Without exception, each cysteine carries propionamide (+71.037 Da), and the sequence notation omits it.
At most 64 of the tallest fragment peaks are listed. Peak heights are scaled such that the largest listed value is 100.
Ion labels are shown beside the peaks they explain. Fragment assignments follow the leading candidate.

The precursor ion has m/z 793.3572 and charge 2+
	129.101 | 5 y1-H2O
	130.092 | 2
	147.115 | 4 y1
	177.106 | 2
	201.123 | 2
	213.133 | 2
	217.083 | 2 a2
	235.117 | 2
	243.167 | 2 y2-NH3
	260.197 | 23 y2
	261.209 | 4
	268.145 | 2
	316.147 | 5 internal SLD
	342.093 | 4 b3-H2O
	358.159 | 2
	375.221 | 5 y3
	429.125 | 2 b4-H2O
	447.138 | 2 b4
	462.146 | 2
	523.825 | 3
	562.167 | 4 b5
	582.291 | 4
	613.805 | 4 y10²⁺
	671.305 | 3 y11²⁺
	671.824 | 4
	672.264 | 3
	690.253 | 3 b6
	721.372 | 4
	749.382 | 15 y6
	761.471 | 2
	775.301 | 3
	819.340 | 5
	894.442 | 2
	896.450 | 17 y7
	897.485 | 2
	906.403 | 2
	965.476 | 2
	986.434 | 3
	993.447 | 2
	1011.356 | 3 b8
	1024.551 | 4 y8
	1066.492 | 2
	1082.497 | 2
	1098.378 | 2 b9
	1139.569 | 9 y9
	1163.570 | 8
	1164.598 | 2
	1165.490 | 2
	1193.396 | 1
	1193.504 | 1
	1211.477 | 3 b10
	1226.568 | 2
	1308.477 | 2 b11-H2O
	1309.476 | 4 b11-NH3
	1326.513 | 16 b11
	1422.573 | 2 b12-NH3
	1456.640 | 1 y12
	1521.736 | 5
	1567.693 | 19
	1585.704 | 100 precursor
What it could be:
  EDDSDKFCSLDLK (prob. 99%)
Mods: only the fixed ones; Chemical formula: C66H104N16O27S; Mass error: +1.3 ppm; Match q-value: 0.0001; Precursor neutral mass: 1584.700 Da; Residues the ladder does not order: none

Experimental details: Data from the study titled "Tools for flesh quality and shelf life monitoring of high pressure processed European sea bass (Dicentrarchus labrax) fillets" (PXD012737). The sample originates from Dicentrarchus labrax. The study tests how high pressure processing (600 MPa, 25 °C, 5 min) affects the quality and shelf life of European sea bass fillets stored at 2 °C, compared with unprocessed control fillets. Label-free SWATH-MS proteomics was run on pooled myofibrillar and sarcoplasmic protein extracts from control and processed fillets after short-term and long-term storage. The sample: run type: pooled QC. Protease for the digest: trypsin. Instrument for these spectra: TripleTOF 5600.